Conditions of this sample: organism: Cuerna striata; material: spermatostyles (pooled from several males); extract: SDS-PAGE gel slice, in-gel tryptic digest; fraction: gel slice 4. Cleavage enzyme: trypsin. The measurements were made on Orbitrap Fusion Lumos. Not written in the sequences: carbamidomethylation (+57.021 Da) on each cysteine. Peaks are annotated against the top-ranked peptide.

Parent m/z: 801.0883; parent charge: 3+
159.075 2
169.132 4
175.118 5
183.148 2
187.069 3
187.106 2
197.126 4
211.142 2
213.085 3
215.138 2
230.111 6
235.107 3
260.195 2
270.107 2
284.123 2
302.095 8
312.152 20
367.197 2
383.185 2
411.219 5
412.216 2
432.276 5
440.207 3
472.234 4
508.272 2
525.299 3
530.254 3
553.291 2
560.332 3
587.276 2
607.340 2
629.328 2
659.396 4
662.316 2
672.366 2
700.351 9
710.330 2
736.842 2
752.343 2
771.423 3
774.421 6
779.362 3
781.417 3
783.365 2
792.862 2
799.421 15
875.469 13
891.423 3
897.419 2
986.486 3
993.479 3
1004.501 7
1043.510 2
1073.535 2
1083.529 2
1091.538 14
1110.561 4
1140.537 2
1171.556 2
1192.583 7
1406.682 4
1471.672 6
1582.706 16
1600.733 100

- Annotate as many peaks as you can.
  * 260.195 = y2 +LK
* 432.276 = y4 +TA
* 560.332 = y5 +Q
* 659.396 = y6 +V
* 774.421 = y7 +D
* 875.469 = y8 +T
* 1004.501 = y9 +E
* 1091.538 = y10 +S
* 1192.583 = y11 +T
* 1406.682 = y13 +DV
* 383.185 = b4
* 553.291 = b6 +AV
* 700.351 = b7 +F
* 799.421 = b8 +V
* 1110.561 = b11 +PVD
* 986.486 = y9-H2O
* 1073.535 = y10-H2O
* 781.417 = b8-H2O
* 771.423 = a8
* 312.152 = internal PVD
* 411.219 = internal VPVD
* 530.254 = internal PDAVF

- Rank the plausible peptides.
  1. LGPDAVFVPVDVTSETDVQTALK (confidence 99%)

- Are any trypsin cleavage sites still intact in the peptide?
  The peptide contains none.